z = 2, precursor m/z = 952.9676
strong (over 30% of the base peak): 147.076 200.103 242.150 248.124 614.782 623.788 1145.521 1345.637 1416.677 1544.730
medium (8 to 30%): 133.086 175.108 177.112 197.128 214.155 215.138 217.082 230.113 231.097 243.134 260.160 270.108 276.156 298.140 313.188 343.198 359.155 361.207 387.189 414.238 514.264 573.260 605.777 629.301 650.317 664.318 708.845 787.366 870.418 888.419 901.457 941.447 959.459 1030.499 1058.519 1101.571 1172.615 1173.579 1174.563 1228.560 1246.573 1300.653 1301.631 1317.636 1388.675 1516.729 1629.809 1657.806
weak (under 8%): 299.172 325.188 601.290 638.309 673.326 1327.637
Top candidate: EDLRSWTAADTVAQITQ, probability 0.99
PTMs: none
Calculated monoisotopic mass: 1903.9276 Da
Mass error: -3.6 ppm
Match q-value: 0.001
Source protein: HLA class I histocompatibility antigen, alpha chain F (HLA-F, P30511)
Protein positions: 149-165
Order not shown by the fragments: E1-R4
Peak annotations: 147.08 -> y1 | 248.12 -> y2 | 361.21 -> y3 | 514.26 -> b4 | 601.29 -> b5 | 787.37 -> b6 | 888.42 -> b7 | 959.46 -> b8 | 1030.50 -> b9 | 1145.52 -> b10 | 573.26 -> b10++ | 1246.57 -> b11 | 623.79 -> b11++ | 1345.64 -> b12 | 673.33 -> b12++ | 1416.68 -> b13 | 708.85 -> b13++ | 1544.73 -> b14 | 1657.81 -> b15 | 230.11 -> y2-H2O | 231.10 -> y2-NH3 | 343.20 -> y3-H2O | 870.42 -> b7-H2O | 941.45 -> b8-H2O | 1228.56 -> b11-H2O | 614.78 -> b11-H2O++ | 1327.64 -> b12-H2O | 664.32 -> b12-H2O++ | 217.08 -> a2 | 1317.64 -> a12 | 1388.68 -> a13 | 1516.73 -> a14 | 197.13 -> int. IT-H2O | 200.10 -> int. AQ | 214.16 -> int. QI-CO | 215.14 -> int. IT | 242.15 -> int. QI | 299.17 -> int. VAQ | 313.19 -> int. AQI | 359.16 -> int. TAAD | 387.19 -> int. ADTV

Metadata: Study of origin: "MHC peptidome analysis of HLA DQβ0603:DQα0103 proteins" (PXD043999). This sample is of Homo sapiens origin. Recorded for this sample: material: EBV-transformed B cell line, HLA-DQ peptidome. The peptides were measured without protease digestion. Data were collected with HCD fragmentation on Q Exactive.